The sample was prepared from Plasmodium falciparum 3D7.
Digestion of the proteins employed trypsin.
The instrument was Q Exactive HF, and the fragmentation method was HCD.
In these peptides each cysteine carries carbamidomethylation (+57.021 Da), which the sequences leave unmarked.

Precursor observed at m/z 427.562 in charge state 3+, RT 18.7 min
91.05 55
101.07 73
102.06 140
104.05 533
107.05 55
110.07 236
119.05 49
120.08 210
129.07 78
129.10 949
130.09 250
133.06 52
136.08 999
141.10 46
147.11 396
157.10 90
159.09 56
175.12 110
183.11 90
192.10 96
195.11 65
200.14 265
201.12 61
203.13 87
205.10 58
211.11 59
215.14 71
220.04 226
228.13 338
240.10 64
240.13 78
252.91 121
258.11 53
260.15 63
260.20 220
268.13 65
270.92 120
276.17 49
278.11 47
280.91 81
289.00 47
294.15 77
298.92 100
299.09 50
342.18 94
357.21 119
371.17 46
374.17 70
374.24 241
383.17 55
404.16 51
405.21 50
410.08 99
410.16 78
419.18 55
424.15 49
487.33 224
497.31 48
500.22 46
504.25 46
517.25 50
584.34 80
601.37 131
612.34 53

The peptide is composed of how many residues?
Its length is 10 residues.

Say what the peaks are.
147.11,y1 +K
260.20,y2 +I
374.24,y3 +N
487.33,y4 +I
601.37,y5 +N
260.15,b2 +MK
517.25,b4 +EQ
129.10,y1-H2O
130.09,y1-NH3
357.21,y3-NH3
584.34,y5-NH3
371.17,b3-H2O
500.22,b4-NH3
342.18,internal-NIN
101.07,Imm-Q
102.06,Imm-E
104.05,Imm-M
136.08,Imm-Y

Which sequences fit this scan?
{"MKEQYNINIK": "99%"}

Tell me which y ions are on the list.
y1, y2, y3, y4 and y5.